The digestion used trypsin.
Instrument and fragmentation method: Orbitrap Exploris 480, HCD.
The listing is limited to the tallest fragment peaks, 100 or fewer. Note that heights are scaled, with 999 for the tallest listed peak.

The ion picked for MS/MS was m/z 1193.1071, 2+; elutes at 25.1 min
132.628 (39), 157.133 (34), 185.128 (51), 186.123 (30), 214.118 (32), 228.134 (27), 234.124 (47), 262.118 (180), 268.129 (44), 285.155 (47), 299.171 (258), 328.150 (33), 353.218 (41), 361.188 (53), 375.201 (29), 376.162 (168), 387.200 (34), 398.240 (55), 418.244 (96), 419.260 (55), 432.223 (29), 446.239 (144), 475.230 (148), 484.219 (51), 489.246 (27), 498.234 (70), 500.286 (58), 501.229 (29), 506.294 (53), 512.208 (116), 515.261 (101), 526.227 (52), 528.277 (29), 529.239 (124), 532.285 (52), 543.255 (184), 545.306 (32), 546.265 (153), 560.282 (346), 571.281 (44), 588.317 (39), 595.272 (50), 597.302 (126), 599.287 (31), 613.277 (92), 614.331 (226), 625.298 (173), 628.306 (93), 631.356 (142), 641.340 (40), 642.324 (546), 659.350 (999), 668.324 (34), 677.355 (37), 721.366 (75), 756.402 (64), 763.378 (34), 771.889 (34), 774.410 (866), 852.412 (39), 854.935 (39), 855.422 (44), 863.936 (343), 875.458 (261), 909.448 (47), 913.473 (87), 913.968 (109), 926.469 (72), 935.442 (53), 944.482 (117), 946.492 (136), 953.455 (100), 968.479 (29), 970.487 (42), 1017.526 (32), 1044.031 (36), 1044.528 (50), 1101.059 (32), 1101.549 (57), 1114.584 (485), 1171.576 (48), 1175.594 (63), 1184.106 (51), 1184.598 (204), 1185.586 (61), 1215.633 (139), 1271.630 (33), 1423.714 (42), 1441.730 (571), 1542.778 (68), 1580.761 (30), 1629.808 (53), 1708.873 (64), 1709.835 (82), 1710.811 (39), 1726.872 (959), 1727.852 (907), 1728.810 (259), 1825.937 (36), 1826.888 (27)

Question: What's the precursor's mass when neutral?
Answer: In daltons, 2384.200, from (m/z − 1.00728) × 2.

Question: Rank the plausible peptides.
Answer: ALNFNVPSTPETPAATPGNSSGKK
Chance of being right: 0.99

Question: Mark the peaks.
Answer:
a2: 157.13
b2: 185.13
int(GK): 186.12
int(NV): 214.12
int(LN): 228.13
int(NF-CO): 234.12
int(NF): 262.12
b3: 299.17
int(TPE): 328.15
int(FNV): 361.19
int(LNF): 375.20
int(NFN): 376.16
a4: 418.24
y4: 419.26
b4: 446.24
int(NFNV): 475.23
int(LNFN): 489.25
y5: 506.29
a5: 532.29
b5-NH3: 543.26
b5: 560.28
a6: 631.36
b6-H2O: 641.34
b6-NH3: 642.32
b6: 659.35
y7: 677.36
y15++: 721.37
b7: 756.40
y16-NH3++: 763.38
y16++: 771.89
y8: 774.41
y18-H2O++: 854.94
y18-NH3++: 855.42
y18++: 863.94
y9: 875.46
y19++: 913.47
y19++ isotope: 913.97
b9-H2O: 926.47
b9: 944.48
y10: 946.49
y20++: 970.49
y11: 1017.53
y21++: 1044.03
y21++ isotope: 1044.53
y12: 1114.58
precursor-H2O++: 1184.11
precursor-NH3++: 1184.60
y13: 1215.63
b12: 1271.63
y15-H2O: 1423.71
y15: 1441.73
y16: 1542.78
y17: 1629.81
b17: 1708.87
y18-NH3: 1709.84
y18: 1726.87
y19: 1825.94